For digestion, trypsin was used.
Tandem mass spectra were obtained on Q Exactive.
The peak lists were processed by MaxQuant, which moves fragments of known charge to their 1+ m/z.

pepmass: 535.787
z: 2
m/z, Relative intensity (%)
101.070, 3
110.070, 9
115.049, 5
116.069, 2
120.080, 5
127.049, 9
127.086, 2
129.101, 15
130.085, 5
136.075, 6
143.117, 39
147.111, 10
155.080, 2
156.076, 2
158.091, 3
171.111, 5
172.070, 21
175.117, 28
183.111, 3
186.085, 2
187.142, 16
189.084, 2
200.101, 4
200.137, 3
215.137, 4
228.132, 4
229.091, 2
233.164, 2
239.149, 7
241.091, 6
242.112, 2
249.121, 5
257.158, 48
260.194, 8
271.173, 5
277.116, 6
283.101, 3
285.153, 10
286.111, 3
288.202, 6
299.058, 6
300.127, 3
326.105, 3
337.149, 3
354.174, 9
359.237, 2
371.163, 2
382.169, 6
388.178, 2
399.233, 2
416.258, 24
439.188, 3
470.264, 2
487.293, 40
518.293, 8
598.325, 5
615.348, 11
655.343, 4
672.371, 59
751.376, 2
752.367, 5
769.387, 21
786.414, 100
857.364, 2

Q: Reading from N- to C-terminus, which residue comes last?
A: R = arginine.

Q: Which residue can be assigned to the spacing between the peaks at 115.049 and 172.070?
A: The spacing of 57.021 matches glycine (G), whose residue mass is 57.021.

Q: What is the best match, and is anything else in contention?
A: GGGINGQAGAIR - 0.99

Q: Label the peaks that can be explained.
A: 786.41 y8+, 672.37 y7+, 257.16 a4+, 487.29 y5+, 143.12 int GI-CO, 175.12 y1+, 416.26 y4+, 769.39 y8-NH3+, 172.07 b3+, 615.35 y6+, 285.15 b4+, 288.20 y2+, 382.17 b5-NH3+, 115.05 b2+, 171.11 int GI, 271.17 y2-NH3+, 598.33 y6-NH3+, 228.13 int IN, 200.10 int QA, 655.34 y7-NH3+, 101.07 Imm-Q, 158.09 y1-NH3+, 439.19 b6-NH3+, 300.13 int NGQ, 200.14 int IN-CO, 359.24 y3+, 186.09 int GQ, 371.16 int NGQA, 399.23 y4-NH3+, 470.26 y5-NH3+

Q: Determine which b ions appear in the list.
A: b2, b3 and b4.